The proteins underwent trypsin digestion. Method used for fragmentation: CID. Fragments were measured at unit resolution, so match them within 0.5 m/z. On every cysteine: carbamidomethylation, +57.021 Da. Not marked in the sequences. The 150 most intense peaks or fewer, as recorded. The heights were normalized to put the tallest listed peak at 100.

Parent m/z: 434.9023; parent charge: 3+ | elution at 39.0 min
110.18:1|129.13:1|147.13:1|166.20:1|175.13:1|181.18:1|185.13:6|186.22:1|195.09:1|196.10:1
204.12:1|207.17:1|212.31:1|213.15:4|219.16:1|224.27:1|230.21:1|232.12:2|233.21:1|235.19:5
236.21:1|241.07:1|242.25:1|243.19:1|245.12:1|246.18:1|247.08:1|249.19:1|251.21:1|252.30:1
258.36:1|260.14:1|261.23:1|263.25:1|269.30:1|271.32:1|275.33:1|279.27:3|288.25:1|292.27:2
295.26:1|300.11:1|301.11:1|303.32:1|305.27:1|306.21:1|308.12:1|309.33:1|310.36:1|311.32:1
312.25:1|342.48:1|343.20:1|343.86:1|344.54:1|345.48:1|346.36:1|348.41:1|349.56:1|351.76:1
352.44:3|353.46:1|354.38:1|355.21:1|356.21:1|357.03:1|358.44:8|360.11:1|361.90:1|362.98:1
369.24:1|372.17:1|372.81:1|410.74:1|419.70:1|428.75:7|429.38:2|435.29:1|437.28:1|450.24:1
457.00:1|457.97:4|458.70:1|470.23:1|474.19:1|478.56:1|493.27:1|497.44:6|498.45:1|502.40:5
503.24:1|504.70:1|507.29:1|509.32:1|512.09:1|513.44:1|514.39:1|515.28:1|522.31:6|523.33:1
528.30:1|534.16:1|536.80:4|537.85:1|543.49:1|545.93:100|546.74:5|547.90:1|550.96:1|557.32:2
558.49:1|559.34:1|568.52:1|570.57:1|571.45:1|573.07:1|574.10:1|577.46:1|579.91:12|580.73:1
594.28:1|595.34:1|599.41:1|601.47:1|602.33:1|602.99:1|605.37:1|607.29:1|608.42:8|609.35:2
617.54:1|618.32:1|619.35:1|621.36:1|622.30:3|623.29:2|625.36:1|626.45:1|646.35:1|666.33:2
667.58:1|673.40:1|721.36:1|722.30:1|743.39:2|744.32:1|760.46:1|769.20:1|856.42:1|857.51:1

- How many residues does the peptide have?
  Residue count: 12.

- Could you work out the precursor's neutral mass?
  Neutral mass = 3 × (m/z − 1.00728) = 1301.685 Da.

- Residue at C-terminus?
  R (arginine).

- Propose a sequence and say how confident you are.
  VLPHLGESTHGR 99%

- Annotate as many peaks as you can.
  213.15 b2, 232.12 y2, 279.27 y5^2, 428.75 y8^2, 497.44 y9^2, 545.93 y10^2, 743.39 y7, 744.32 y7 M+1

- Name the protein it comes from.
  Response regulator (chey, Q68VD5, Bdellovibrio bacteriovorus), residues 118 to 129.